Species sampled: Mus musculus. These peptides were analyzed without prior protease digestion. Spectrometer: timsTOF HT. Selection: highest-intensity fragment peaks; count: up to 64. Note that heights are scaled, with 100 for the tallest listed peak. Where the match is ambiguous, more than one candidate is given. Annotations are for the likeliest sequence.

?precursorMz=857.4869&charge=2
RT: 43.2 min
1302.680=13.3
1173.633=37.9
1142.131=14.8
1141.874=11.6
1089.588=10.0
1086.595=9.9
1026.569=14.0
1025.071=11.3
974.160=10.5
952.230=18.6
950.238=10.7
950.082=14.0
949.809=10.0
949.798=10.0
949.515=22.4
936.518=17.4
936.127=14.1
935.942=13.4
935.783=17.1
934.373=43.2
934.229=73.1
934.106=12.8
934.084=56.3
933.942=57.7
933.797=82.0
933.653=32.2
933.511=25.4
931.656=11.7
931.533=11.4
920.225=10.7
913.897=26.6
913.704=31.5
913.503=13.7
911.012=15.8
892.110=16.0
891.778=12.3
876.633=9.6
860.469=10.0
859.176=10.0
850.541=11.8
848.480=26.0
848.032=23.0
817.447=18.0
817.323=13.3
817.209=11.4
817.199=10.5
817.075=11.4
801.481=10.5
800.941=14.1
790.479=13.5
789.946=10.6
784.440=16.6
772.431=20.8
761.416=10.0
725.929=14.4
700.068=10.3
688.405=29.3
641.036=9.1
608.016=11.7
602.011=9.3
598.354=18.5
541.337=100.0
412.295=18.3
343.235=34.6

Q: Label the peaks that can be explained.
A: {"y3+ +PKV": 343.24, "y6+ +FPT": 688.41, "y7+ +L": 801.48, "y11+": 1302.68, "y13++ +KL": 772.43, "y14++ +G": 800.94, "b4+": 412.30, "b5+ +E": 541.34, "b6+ +G": 598.35, "b7+ +W": 784.44, "b9+ +EL": 1026.57, "b10+ +F": 1173.63, "y8-NH3+": 913.50, "b14-H2O++": 789.95, "precursor-H2O++": 848.48}

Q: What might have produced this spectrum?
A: IGKLEGWELFPTPKV
Confidence in the match: 0.99
Other possibilities: none close

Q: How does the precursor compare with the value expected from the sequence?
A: Expected m/z 857.4823; deviation +5.3 ppm.

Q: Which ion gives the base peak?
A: That peak, m/z 541.337, is b5+: the first 5 residues (IGKLE), charge 1+.

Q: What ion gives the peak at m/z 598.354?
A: The ion at m/z 598.354 is b6+, corresponding to the first 6 residues (IGKLEG), charge 1+.

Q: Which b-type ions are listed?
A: b4, b5, b6, b7, b9 and b10.